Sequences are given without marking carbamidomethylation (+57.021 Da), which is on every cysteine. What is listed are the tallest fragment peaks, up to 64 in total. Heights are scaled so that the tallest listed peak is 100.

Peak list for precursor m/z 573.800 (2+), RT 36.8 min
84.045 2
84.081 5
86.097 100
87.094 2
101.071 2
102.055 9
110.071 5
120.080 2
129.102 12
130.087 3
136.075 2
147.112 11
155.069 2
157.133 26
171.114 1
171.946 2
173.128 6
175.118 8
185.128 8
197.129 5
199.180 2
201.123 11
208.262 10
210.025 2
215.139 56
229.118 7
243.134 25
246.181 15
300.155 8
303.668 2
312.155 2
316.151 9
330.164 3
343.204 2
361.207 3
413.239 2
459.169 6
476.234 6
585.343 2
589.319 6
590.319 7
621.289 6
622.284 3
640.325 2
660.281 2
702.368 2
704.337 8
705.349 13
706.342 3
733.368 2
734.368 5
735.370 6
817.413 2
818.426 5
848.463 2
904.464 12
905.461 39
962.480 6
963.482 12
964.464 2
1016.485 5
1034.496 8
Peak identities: y1 +K 147.112, y2 +V 246.181, y3 +D 361.207, y4 +D 476.234, y5 +I 589.319, y6 +D 704.337, y8 +SL 904.464, b2 +LE 243.134, b3 +S 330.164, y1-H2O 129.102, y1-NH3 130.087, y9-NH3 1016.485, b3-H2O 312.155, a2 215.139, int(SL-CO) 173.128, int(SL) 201.123, int(LD) 229.118, int(SLD) 316.151, int(DIDD) 459.169, immonium E-H2O 84.045, immonium K-NH3 84.081, immonium L/I 86.097, immonium E 102.055
Rank 1: LESLDIDDVK (prob. 0.99)
Modifications: none
Theoretical neutral mass: 1145.5816 Da
Backbone bonds with an ion: 8 of 9
Observed mass: 1145.585 Da

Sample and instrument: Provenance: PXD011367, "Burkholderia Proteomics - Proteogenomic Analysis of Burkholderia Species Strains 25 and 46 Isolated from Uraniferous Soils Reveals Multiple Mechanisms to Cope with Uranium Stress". The sample derives from Burkholderia sp. H5.7(2011). Conditions of this sample: strain: SRS-46; genome: SAMN08567954; material: cells; treatment: untreated (no uranium); dose: 0 µM uranium; time: 1 day; medium: 4 M medium with 0.04% yeast extract. The peptides come from proteins digested with trypsin. Analysis was carried out on Q Exactive.